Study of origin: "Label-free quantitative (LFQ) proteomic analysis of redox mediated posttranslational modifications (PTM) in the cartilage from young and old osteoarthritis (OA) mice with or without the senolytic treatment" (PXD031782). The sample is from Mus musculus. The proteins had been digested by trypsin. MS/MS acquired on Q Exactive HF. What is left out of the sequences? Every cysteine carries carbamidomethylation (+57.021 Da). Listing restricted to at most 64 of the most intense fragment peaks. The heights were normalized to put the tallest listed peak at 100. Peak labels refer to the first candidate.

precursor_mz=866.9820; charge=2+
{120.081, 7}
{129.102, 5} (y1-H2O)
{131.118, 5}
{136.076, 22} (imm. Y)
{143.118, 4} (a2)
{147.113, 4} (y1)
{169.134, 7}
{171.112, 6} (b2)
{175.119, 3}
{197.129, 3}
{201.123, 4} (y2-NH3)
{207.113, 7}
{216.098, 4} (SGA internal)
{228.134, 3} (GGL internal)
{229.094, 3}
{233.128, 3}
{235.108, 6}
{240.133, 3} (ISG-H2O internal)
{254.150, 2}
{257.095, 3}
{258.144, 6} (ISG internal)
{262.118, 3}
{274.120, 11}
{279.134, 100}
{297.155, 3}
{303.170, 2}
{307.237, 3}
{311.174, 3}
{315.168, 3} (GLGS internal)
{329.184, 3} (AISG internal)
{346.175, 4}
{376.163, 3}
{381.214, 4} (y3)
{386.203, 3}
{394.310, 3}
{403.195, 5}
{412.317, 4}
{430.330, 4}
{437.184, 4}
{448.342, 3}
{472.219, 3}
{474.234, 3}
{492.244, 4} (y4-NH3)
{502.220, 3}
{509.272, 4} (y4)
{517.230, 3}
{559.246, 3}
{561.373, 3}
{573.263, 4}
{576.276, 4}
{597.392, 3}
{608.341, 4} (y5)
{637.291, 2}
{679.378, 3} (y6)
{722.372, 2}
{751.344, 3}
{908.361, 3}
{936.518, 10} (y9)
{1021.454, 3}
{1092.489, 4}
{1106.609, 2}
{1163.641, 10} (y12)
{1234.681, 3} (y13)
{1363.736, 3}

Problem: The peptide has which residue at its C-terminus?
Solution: K = lysine.

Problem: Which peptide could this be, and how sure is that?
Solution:
  VAISGAAGGLGSLAVQYAK 95%

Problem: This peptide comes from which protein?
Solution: Alcohol dehydrogenase 1 (ADH1, P00330, Saccharomyces cerevisiae), residues 174 to 192.